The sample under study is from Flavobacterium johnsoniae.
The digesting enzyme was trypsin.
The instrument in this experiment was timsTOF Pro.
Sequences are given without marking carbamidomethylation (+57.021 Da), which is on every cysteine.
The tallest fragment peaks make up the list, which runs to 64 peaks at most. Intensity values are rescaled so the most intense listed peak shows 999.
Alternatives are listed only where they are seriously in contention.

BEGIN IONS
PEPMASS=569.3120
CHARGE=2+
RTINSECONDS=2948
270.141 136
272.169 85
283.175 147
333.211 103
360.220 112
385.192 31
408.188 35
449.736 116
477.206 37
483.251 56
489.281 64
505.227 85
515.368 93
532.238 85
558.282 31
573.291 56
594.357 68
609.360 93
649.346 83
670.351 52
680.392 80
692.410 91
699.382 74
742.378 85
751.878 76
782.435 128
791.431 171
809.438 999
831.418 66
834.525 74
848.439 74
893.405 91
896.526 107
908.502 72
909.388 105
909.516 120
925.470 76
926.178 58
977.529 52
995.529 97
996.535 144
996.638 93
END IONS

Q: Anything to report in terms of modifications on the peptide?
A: Yes, specifically deamidation on Q5.

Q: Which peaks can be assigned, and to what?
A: 333.211 (y3) | 609.360 (y5) | 680.392 (y6) | 791.431 (y7-H2O) | 809.438 (y7) | 908.502 (y8) | 977.529 (y9-H2O) | 995.529 (y9)

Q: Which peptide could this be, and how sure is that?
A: AASVQ[Deamidated]AYLVSK - confident

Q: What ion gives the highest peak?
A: The identity of the m/z 809.438 peak is y7: the last 7 residues (QAYLVSK), charge 1+.

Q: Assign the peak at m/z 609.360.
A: m/z: 609.360 | Ion: y5 | Description: the last 5 residues (YLVSK), charge 1+